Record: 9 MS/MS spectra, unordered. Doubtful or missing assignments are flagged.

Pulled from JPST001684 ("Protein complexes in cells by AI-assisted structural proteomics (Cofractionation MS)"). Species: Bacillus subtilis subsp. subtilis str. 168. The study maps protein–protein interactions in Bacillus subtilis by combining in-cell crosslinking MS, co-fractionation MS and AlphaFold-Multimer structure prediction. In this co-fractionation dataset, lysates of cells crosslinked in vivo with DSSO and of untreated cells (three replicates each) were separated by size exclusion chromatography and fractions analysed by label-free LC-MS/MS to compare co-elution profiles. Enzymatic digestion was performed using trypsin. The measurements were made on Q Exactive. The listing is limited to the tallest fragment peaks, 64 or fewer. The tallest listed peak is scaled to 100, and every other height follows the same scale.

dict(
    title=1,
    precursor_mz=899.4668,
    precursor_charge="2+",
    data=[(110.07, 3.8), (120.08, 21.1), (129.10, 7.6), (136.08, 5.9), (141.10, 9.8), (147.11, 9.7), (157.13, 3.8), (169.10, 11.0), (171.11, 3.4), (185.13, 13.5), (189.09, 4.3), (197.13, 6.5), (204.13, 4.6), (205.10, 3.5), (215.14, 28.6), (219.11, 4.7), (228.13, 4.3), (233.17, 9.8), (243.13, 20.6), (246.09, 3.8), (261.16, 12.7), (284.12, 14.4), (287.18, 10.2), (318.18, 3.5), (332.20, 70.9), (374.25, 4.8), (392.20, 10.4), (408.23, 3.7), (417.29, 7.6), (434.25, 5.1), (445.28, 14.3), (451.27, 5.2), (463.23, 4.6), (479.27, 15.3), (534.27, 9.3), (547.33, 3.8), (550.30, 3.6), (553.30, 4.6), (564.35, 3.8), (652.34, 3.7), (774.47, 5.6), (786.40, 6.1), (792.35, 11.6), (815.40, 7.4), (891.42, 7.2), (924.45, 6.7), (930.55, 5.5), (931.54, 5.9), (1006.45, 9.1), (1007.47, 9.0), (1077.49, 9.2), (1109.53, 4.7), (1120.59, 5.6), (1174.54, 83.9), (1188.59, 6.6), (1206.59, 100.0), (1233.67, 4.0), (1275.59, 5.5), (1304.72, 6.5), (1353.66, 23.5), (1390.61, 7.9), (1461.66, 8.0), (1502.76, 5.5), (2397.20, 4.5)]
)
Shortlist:
1. IAFLFPGQGSQFIGMGK (highly likely, 90%)
Calculated mass: 1796.9284 Da; Intensity explained: 45%; Backbone bonds with an ion: 9 of 16; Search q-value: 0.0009
Assigned peaks:
- 147.11: y1
- 204.13: y2
- 392.20: y4
- 924.45: y9
- 1109.53: y11
- 1206.59: y12
- 1353.66: y13
- 185.13: b2
- 332.20: b3
- 445.28: b4
- 129.10: y1-H2O
- 1188.59: y12-H2O
- 157.13: a2
- 417.29: a4
- 246.09: int(GMG)
- 318.18: int(FIG)
- 408.23: int(FLF)
- 479.27: int(AFLF)
- 120.08: imm F

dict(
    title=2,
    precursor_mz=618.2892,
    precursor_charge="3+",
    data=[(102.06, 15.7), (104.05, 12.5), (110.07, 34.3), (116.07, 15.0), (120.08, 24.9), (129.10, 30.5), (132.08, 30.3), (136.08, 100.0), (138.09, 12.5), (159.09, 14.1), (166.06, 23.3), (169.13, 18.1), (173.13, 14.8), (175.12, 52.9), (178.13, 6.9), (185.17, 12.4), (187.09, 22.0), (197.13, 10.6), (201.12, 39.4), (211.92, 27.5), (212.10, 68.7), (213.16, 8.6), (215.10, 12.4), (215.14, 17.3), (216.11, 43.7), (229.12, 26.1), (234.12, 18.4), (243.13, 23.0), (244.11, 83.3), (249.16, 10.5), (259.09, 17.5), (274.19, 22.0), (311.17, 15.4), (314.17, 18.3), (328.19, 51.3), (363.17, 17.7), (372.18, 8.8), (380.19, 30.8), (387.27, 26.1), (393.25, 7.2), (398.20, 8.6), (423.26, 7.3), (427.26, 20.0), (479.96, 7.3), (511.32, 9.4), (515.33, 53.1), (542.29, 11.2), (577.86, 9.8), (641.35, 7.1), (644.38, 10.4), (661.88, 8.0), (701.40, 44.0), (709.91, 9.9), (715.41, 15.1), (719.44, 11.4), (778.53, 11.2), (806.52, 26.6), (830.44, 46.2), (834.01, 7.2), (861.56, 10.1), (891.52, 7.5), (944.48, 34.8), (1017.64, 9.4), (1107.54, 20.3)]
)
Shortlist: no confident match

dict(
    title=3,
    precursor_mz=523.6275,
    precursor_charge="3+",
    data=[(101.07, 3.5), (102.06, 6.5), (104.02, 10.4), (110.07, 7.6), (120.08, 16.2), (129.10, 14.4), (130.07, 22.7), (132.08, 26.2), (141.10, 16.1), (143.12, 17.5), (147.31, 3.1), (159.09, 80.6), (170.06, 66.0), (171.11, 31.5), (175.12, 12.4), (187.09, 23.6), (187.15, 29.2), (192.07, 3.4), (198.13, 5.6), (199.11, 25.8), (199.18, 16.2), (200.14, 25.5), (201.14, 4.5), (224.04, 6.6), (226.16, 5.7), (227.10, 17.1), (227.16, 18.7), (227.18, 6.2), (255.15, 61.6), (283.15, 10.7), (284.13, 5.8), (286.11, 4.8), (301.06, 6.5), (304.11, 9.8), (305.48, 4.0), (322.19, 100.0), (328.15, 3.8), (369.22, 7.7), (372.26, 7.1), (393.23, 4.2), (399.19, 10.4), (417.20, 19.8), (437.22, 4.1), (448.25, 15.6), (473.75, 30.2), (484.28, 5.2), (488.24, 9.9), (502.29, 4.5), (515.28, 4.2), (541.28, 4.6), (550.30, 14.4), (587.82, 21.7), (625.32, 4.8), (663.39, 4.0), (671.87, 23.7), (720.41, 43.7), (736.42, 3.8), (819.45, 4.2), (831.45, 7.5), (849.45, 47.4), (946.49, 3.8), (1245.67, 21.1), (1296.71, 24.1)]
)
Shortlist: unassigned

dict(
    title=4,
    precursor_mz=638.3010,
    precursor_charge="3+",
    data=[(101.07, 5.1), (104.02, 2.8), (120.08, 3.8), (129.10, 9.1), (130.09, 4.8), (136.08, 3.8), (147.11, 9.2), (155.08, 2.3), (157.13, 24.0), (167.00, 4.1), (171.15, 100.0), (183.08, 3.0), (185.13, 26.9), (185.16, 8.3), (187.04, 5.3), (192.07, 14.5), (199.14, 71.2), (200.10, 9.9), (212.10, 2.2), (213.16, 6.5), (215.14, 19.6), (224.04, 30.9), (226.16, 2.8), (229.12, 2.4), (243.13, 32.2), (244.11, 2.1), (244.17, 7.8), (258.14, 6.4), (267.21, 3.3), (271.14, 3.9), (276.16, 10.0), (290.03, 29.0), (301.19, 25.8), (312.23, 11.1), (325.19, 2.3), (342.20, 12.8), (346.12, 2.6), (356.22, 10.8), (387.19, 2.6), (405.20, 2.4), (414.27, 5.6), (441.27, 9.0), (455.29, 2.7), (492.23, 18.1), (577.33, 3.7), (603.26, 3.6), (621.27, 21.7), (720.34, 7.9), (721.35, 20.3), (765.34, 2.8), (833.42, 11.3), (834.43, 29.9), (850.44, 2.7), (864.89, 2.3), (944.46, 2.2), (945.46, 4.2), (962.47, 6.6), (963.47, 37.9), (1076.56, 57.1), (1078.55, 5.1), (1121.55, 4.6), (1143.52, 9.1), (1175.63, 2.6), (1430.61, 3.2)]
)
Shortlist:
1. IAAQVGDDPC[+71.0371]C[+71.0371]VYIGPK plus a sodium ion in place of a proton (+21.982 Da), site not determined (about even, 40%)
Assigned peaks:
- 147.11: y1
- 244.17: y2
- 301.19: y3
- 414.27: y4
- 577.33: y5
- 1121.55: y9
- 1430.61: y12
- 765.34: y13++
- 864.89: y15++
- 185.13: b2
- 129.10: y1-H2O
- 130.09: y1-NH3
- 226.16: y2-H2O
- 833.42: y7-NH3
- 157.13: a2
- 101.07: imm Q
- 136.08: imm Y

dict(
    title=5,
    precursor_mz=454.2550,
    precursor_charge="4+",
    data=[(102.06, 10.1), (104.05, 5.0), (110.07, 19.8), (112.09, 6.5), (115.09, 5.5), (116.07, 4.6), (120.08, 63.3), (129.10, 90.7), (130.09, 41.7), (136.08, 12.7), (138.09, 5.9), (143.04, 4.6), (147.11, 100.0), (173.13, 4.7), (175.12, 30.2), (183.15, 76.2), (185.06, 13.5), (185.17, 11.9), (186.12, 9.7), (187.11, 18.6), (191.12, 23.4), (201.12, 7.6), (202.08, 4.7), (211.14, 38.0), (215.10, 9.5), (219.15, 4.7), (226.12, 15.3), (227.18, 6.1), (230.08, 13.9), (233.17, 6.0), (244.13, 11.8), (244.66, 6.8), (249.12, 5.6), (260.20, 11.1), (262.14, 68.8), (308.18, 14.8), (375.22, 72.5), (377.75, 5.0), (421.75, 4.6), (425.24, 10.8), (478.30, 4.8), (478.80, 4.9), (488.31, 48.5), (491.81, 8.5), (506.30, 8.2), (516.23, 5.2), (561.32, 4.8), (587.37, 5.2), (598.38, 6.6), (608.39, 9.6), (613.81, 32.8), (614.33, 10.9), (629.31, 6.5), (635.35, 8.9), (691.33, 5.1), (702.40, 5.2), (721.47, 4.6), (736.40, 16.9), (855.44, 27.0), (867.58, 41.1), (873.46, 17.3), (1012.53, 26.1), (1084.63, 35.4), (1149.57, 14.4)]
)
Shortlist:
1. KDEKTGQ[+0.9840]PLIDVILDK with an M+1 precursor (highly likely, 90%)
Calculated mass: 1811.9880 Da; Intensity explained: 41%; Backbone bonds with an ion: 7 of 15
Assigned peaks:
- 147.11: y1
- 262.14: y2
- 375.22: y3
- 488.31: y4
- 244.66: y4++
- 587.37: y5
- 702.40: y6
- 244.13: b2
- 613.81: b11++
- 129.10: y1-H2O
- 130.09: y1-NH3
- 226.12: b2-H2O
- 102.06: imm E

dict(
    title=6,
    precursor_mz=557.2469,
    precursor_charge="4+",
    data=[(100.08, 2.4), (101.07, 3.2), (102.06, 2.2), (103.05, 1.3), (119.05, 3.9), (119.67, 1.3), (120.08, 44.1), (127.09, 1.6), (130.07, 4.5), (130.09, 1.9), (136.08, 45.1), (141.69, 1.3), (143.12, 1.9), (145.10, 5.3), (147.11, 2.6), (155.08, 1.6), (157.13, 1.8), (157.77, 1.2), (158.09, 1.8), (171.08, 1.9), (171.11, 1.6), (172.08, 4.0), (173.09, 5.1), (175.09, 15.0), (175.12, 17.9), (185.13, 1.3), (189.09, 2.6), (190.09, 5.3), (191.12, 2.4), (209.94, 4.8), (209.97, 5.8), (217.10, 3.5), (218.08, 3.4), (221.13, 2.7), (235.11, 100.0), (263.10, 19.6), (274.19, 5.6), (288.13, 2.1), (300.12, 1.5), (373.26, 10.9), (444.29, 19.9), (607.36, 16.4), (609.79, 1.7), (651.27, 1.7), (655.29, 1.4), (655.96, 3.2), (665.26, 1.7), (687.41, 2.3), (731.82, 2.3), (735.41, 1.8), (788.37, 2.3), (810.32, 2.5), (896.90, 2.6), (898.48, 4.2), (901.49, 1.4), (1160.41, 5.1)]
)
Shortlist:
1. DFATSELEDNPAYQYAVVR with a calcium ion in place of two protons (+37.947 Da) (unlocalised) (highly likely, 90%)
Assigned peaks:
- 175.12: y1
- 274.19: y2
- 373.26: y3
- 444.29: y4
- 607.36: y5
- 735.41: y6
- 898.48: y7
- 731.82: y12++
- 788.37: y13++
- 263.10: b2
- 651.27: b6
- 1160.41: b10
- 158.09: y1-NH3
- 235.11: a2
- 143.12: int(AV-CO)
- 145.10: int(AT-CO)
- 155.08: int(AT-H2O)
- 171.08: int(TS-H2O)
- 171.11: int(AV)
- 173.09: int(AT)
- 189.09: int(TS)
- 101.07: imm Q
- 102.06: imm E
- 120.08: imm F
- 136.08: imm Y

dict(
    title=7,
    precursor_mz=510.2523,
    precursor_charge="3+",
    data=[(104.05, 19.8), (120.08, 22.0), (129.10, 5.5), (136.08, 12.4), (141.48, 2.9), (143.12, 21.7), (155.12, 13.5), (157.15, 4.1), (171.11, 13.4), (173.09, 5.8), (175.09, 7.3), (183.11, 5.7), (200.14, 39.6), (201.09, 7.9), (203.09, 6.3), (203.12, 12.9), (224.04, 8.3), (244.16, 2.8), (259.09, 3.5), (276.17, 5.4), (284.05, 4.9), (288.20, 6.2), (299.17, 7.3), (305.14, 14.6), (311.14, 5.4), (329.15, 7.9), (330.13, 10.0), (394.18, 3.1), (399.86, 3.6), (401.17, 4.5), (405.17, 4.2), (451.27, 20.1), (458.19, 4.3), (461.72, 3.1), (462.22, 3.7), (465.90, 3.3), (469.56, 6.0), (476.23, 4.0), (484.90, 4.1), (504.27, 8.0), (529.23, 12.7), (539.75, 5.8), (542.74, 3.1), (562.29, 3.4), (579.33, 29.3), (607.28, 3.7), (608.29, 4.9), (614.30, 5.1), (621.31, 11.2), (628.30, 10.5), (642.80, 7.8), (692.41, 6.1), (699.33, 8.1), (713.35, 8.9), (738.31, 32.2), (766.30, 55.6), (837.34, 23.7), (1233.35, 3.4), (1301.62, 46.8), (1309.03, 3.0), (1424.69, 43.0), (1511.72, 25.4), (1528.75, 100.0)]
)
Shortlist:
1. NISNGLEAIQYLR and a calcium ion in place of two protons (+37.947 Da), position not fixed by the fragments (highly likely, 90%)
Assigned peaks:
- 288.20: y2
- 451.27: y3
- 579.33: y4
- 692.41: y5
- 1301.62: y11
- 766.30: b7
- 837.34: b8
- 562.29: y4-NH3
- 642.80: y11-NH3++
- 200.14: a2
- 738.31: a7
- 1528.75: precursor
- 136.08: imm Y

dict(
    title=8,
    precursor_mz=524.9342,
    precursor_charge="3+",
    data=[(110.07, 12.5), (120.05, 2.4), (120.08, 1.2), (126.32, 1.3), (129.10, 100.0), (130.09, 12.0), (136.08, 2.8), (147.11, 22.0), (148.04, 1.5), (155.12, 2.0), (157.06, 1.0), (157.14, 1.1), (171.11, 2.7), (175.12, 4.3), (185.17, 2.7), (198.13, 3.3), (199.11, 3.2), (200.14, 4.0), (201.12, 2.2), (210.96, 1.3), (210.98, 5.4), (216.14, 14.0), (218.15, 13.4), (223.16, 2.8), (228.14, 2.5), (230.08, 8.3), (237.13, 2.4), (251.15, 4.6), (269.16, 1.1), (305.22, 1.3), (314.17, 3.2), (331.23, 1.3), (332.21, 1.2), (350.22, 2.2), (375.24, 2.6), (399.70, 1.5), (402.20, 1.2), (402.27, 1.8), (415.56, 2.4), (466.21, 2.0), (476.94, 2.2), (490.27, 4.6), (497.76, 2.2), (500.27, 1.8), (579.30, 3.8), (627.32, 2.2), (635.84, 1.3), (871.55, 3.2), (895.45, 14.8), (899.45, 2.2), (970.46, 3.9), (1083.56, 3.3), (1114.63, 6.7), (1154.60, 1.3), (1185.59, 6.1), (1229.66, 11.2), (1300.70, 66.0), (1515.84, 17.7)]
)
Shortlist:
1. N[+0.9840]NVHLVPGNHDISR (about even, 60%)
2. NN[+0.9840]VHLVPGNHDISR (less likely, 30%)
Assigned peaks for the leading candidate:
- 175.12: y1
- 375.24: y3
- 490.27: y4
- 627.32: y5
- 314.17: y5++
- 399.70: y7++
- 895.45: y8
- 497.76: y9++
- 415.56: y11+++
- 230.08: b2
- 466.21: b4
- 579.30: b5
- 1083.56: b10
- 110.07: imm H

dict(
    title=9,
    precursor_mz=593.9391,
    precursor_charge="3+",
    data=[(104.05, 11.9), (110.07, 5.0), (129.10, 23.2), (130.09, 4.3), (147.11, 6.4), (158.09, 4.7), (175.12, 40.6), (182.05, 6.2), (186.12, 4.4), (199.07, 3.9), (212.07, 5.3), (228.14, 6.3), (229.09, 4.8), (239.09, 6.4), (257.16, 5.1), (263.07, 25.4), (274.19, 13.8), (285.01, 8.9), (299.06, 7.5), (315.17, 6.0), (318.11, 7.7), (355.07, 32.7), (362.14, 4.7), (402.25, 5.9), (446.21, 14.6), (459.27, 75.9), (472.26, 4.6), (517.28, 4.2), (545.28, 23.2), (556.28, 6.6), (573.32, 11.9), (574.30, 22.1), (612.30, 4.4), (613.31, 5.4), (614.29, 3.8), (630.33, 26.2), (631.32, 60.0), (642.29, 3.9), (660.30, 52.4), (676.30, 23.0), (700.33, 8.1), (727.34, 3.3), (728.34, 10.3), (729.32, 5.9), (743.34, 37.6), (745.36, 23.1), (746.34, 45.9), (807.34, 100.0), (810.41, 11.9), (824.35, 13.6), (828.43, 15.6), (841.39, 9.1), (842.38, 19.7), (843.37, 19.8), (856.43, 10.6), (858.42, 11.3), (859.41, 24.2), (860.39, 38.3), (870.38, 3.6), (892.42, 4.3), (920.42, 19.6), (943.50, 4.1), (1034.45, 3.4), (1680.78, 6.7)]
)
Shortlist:
1. KGEMVDM[+15.9949]INN[+0.9840]GNGEVR (highly likely, 90%)
Calculated mass: 1778.7927 Da; Intensity explained: 61%; Backbone bonds with an ion: 12 of 15
Assigned peaks:
- 175.12: y1
- 274.19: y2
- 574.30: y5
- 631.32: y6
- 746.34: y7
- 860.39: y8
- 186.12: b2
- 315.17: b3
- 446.21: b4
- 545.28: b5
- 660.30: b6
- 807.34: b7
- 920.42: b8
- 158.09: y1-NH3
- 257.16: y2-NH3
- 556.28: y5-H2O
- 613.31: y6-H2O
- 614.29: y6-NH3
- 728.34: y7-H2O
- 729.32: y7-NH3
- 842.38: y8-H2O
- 843.37: y8-NH3
- 642.29: b6-H2O
- 743.34: b7-CH4SO
- 856.43: b8-CH4SO
- 517.28: a5
- 228.14: int(IN)
- 229.09: int(GNG)
- 263.07: int(DM[+15.9949])
- 318.11: int(GEM)
- 362.14: int(VDM[+15.9949])
- 104.05: imm M